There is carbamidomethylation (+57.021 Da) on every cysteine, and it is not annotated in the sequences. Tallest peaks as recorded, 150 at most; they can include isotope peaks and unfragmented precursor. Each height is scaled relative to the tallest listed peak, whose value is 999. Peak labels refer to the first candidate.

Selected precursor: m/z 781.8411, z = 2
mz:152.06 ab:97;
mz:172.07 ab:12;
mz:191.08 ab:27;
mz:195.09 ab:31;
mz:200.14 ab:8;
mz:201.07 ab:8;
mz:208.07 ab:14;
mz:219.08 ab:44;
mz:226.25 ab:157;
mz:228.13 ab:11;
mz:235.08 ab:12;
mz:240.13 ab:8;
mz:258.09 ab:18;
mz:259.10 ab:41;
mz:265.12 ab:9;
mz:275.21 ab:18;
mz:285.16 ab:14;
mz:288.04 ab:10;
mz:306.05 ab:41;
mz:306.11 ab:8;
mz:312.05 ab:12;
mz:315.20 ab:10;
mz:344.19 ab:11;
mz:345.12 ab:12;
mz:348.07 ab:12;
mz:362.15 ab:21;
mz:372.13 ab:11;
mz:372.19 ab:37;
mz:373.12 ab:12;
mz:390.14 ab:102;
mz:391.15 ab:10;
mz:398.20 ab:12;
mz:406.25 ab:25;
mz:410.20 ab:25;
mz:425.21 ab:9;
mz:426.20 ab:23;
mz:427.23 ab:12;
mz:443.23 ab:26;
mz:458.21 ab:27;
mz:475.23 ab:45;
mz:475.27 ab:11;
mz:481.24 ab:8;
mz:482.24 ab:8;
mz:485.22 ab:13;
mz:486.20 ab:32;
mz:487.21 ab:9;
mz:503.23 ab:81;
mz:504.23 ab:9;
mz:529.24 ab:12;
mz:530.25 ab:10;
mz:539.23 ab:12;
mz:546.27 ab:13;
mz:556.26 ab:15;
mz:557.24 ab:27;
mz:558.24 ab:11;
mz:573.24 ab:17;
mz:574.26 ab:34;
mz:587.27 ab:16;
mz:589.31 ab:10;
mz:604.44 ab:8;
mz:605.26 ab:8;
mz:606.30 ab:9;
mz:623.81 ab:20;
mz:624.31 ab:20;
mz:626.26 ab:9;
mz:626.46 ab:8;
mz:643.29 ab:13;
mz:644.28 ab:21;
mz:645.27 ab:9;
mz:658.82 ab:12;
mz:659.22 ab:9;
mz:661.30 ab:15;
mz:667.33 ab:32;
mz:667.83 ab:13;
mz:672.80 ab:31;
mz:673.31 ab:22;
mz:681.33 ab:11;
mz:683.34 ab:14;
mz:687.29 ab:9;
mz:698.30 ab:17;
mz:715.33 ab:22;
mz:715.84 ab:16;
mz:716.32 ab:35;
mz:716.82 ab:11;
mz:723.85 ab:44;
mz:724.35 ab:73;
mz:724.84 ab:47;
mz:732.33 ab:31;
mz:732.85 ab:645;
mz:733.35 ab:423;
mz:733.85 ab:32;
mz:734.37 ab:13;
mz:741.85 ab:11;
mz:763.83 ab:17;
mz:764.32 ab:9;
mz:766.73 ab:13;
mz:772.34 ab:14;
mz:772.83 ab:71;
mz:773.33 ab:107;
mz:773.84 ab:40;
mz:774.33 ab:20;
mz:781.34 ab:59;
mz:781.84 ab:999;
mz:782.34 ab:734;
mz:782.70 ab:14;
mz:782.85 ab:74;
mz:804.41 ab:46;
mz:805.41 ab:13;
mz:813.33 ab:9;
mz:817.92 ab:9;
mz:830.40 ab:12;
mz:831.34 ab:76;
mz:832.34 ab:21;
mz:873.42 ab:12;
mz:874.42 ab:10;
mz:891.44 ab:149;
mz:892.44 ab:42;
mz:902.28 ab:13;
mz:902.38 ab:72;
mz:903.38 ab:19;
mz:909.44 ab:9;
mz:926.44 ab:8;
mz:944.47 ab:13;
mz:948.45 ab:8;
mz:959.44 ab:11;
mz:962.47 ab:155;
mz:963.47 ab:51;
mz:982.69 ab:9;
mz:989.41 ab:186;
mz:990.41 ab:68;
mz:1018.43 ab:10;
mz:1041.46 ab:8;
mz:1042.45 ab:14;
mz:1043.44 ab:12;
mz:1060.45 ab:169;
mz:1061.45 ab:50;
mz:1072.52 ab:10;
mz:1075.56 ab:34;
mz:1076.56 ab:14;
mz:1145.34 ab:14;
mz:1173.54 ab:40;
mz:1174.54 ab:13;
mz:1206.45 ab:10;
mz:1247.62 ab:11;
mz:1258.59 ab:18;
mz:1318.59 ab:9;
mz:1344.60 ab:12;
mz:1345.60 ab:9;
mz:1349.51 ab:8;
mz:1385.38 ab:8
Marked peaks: y2 (275.21) | y3 (406.25) | y4 (573.24) | y5 (687.29) | y6 (774.33) | y7 (831.34) | y8 (902.38) | y9 (989.41) | y10 (1060.45) | y11 (1173.54) | y11++ (587.27) | y12++ (644.28) | y13 (1344.60) | y13++ (672.80) | y14++ (716.32) | b2 (219.08) | b4 (390.14) | b5 (503.23) | b6 (574.26) | b7 (661.30) | b8 (732.33) | y4-H3PO4 (475.27) | y5-H3PO4 (589.31) | y7-H2O (813.33) | y8-H3PO4 (804.41) | y9-H3PO4 (891.44) | y10-H3PO4 (962.47) | y10-H2O (1042.45) | y11-H3PO4 (1075.56) | y13-H3PO4++ (623.81) | y14-H3PO4++ (667.33) | b2-H2O (201.07) | b3-H2O (258.09) | b4-H2O (372.13) | b4-NH3 (373.12) | b5-H2O (485.22) | b5-NH3 (486.20) | b6-H2O (556.26) | b6-NH3 (557.24) | b7-H2O (643.29) | b9-NH3 (772.34) | b14-H3PO4 (1318.59) | a2 (191.08) | a4 (362.15) | a5 (475.23) | a6 (546.27) | precursor-H3PO4++ (732.85) | precursor-H2O++ (772.83) | precursor-NH3++ (773.33) | precursor++ (781.84) | GN internal (172.07) | NL-CO internal (200.14) | NL internal (228.13) | SGN internal (259.10) | GNL internal (285.16) | SGNL internal (372.19) | b4 13C (391.15) | b5-NH3 13C (487.21) | b6-NH3 13C (558.24) | y13-H3PO4++ 13C (624.31) | y14-H3PO4++ 13C (667.83) | y13++ 13C (673.31) | y14++ 13C (716.82) | precursor-H3PO4++ 13C (733.35) | precursor-H3PO4++ 13C2 (733.85) | precursor-NH3++ 13C (773.84) | precursor++ 13C (782.34) | precursor++ 13C2 (782.85) | y8-H3PO4 13C (805.41) | y7 13C (832.34) | y9-H3PO4 13C (892.44) | y8 13C (903.38) | y10-H3PO4 13C (963.47) | y9 13C (990.41) | y10-H2O 13C (1043.44) | y10 13C (1061.45) | y11-H3PO4 13C (1076.56) | y11 13C (1174.54) | y13 13C (1345.60)
Call: MSGNLASAGSNS[Phospho]MKK (near certain)
Share of listed intensity explained: 81% | Backbone bonds with an ion: 13 of 14 | Protein match: (thale cress) hypothetical protein (AXX17_At1g73560, A0A178WI32) | Protein's organism: Arabidopsis thaliana | Order not shown by the fragments: none

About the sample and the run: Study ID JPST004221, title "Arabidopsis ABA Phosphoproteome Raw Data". Biological source: Arabidopsis thaliana. The digesting enzyme was trypsin. The measurements used Q Exactive as the mass spectrometer and HCD for fragmentation.